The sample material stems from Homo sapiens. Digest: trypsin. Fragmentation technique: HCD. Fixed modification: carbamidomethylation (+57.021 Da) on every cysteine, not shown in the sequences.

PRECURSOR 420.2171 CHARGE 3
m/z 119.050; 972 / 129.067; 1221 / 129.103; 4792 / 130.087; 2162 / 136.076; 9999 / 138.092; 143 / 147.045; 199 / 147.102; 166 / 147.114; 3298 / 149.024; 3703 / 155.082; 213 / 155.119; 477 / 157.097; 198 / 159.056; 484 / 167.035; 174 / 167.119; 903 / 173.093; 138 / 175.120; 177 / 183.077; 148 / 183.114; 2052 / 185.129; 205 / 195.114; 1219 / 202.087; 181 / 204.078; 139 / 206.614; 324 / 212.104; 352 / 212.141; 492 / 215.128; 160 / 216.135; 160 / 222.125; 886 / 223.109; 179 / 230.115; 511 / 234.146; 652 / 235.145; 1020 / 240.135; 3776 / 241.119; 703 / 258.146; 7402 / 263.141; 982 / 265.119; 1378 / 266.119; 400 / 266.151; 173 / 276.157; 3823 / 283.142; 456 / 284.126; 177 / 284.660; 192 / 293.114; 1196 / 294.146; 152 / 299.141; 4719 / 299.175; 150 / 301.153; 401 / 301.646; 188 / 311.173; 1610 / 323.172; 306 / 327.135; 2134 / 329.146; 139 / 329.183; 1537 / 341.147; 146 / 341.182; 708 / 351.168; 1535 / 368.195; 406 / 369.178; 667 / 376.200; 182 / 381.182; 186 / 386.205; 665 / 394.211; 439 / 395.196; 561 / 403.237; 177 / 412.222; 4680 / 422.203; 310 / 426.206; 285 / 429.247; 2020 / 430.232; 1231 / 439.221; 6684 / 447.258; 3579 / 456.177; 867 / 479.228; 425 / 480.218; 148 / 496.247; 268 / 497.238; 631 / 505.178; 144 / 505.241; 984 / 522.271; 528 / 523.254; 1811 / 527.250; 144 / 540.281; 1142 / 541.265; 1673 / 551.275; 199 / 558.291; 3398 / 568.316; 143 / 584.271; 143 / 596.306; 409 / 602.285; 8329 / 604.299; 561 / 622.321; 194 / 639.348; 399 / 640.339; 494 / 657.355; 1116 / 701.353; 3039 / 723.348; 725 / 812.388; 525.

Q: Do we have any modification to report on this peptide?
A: None to report.

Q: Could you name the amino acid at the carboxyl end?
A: Lysine, symbol K.

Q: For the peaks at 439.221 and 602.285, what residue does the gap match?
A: Subtraction gives 163.064, which matches the residue mass of tyrosine (Y) (163.063).

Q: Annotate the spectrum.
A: 147.11 [y1 +K], 276.16 [y2 +E], 439.22 [y3 +Y], 602.29 [y4 +Y], 301.65 [y4++], 701.35 [y5 +V], 258.15 [b2 +KE], 329.18 [b3 +A], 430.23 [b4 +T], 558.29 [b5 +Q], 657.36 [b6 +V], 129.10 [y1-H2O], 130.09 [y1-NH3], 584.27 [y4-H2O], 812.39 [y6-NH3], 240.14 [b2-H2O], 241.12 [b2-NH3], 311.17 [b3-H2O], 412.22 [b4-H2O], 206.61 [b4-H2O++], 540.28 [b5-H2O], 541.27 [b5-NH3], 639.35 [b6-H2O], 640.34 [b6-NH3], 155.08 [internal AT-H2O], 173.09 [internal AT], 212.10 [internal TQ-H2O], 230.12 [internal TQ], 235.15 [internal VY-CO], 263.14 [internal VY], 265.12 [internal YE-CO], 283.14 [internal ATQ-H2O], 293.11 [internal YE], 299.14 [internal YY-CO], 301.15 [internal ATQ], 327.14 [internal YY], 426.21 [internal VYY], 456.18 [internal YYE], 136.08 [imm. Y]

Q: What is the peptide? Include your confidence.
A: KEATQVYYEK (secure)

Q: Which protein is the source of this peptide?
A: Ceramide kinase-like protein (CERKL, Q49MI3), residues 180 to 189.

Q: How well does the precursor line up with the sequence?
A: Theory gives m/z 420.2153; the error is then +4.2 ppm.

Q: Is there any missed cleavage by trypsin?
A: 1, located after K1.